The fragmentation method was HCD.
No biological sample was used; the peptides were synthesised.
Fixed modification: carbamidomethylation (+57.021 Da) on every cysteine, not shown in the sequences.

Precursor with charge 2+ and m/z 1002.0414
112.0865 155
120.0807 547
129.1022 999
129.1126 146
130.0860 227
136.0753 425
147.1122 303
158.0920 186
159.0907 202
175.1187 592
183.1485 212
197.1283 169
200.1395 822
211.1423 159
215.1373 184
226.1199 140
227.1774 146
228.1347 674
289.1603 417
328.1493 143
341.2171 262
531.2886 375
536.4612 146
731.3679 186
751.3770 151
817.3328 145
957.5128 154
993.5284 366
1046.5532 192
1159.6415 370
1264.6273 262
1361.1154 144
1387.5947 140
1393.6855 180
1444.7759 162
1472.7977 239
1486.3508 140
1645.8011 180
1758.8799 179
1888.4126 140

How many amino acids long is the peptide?
The peptide is 16 residues long.

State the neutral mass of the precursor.
That works out to 2002.068 Da: (m/z − 1.00728) × 2.

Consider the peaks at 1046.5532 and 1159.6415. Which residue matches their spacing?
The step is 113.0883; leucine or isoleucine (L/I) has residue mass 113.0841 and matches it.

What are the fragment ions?
175.12	y1 +R
289.16	y2 +N
531.29	y4 +LE
731.37	y6 +AE
1264.63	y10
1393.69	y11 +E
228.13	b2 +NI
341.22	b3 +I
1046.55	b8
1159.64	b9 +L
1472.80	b12 +LAE
158.09	y1-NH3
200.14	a2
993.53	precursor-NH3 2+
227.18	internal-II
112.09	R-NH3 immonium
120.08	F immonium
129.11	R immonium

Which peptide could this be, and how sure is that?
NIILRECFLLAELENR, probability 0.99

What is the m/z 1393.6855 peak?
For m/z 1393.6855, the assignment is y11: the last 11 residues (ECFLLAELENR), charge 1+.

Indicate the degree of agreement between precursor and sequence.
The theoretical m/z is 1002.0408, which gives an error of +0.6 ppm.

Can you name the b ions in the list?
b2, b3, b8, b9 and b12.